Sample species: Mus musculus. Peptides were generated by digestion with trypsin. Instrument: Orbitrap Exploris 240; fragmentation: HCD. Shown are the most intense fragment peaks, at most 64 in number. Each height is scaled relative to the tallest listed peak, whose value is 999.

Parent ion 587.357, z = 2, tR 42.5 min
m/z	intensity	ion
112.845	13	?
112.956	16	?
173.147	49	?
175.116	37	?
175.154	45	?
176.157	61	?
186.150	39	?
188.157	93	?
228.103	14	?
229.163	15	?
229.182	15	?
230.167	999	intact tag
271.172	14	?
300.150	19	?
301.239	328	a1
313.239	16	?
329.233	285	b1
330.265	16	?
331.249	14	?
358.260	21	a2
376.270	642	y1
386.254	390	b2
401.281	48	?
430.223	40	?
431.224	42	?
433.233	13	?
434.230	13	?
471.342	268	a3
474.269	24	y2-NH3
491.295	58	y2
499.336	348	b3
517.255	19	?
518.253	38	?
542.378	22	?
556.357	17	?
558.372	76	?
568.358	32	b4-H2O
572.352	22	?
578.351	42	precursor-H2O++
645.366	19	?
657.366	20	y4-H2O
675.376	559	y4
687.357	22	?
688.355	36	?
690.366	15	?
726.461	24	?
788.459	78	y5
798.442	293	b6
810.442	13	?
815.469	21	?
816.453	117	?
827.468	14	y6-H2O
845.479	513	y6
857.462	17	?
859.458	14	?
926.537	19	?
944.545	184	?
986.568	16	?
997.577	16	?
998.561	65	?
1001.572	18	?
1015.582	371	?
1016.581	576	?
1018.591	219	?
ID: [TMT6plex]-VGISPDK[TMT6plex]
Match confidence: firm, 98%
Calculated mass: 1172.7171 Da; Intensity explained: 65%; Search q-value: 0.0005; From protein: Glycine--tRNA ligase (Gars1, Q9CZD3); Protein positions: 410-416; Organism: Mus musculus; Precursor neutral mass: 1172.699 Da